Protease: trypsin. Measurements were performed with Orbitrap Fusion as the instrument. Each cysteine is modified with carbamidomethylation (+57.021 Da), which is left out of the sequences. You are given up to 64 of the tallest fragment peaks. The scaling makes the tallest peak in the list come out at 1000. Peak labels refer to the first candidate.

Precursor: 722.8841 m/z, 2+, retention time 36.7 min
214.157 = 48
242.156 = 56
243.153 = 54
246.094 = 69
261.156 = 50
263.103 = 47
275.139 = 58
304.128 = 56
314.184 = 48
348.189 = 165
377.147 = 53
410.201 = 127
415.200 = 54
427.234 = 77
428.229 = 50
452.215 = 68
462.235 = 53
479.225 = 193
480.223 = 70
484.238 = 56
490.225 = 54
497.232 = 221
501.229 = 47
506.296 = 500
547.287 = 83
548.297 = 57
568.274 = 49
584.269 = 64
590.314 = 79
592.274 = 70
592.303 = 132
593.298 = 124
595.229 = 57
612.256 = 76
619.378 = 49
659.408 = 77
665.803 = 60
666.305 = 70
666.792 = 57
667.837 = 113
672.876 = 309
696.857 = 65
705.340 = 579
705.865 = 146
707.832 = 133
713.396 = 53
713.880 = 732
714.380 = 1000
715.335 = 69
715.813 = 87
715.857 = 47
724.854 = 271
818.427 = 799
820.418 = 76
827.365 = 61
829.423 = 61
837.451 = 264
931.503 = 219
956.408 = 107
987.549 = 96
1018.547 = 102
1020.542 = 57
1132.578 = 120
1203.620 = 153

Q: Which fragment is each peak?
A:
y3	348.189
y5	590.314
y6	705.340
y7	818.427
y8	931.503
y9	1018.547
y10	1132.578
y11	1203.620
b4	427.234
y11-18(2+)	593.298
b4-17	410.201
b5-17	497.232
b8-18	837.451
a2	214.157
parent-18(2+)	713.880
parent-17(2+)	714.380

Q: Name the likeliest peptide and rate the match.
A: QLANSILDEINSK (99%)

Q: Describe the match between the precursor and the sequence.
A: Calculated m/z: 722.8857; error: -2.3 ppm.

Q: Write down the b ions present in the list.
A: b4.

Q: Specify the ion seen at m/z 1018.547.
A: m/z: 1018.547 | Ion: y9 | Description: the last 9 residues (SILDEINSK), charge 1+